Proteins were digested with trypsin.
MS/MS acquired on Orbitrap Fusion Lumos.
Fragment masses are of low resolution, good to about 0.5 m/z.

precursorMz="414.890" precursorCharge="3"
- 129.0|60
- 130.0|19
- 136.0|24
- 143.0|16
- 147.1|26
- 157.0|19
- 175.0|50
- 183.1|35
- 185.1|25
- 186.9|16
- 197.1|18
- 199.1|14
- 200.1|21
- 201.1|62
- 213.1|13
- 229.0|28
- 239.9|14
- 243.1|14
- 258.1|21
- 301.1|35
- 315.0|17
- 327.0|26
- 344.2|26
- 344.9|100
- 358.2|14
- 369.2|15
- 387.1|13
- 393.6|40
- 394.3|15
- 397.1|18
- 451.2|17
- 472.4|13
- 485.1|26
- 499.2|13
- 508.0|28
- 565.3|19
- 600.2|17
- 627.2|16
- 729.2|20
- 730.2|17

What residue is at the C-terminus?
Arginine, i.e. R.

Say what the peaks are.
201.1  a2
175.0  y1
393.6  y9(2+)
508.0  y11(2+)
229.0  b2
565.3  y12(2+)
451.2  y10(2+)
358.2  y8(2+)

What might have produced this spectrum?
LDLDAAGAGAGRR (0.99)

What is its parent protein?
Sialoadhesin (SIGLEC1, Q9BZZ2), residues 607 to 619.

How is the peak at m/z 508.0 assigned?
At m/z 508.0 the ion is y11(2+), which denotes the last 11 residues (LDAAGAGAGRR), charge 2+.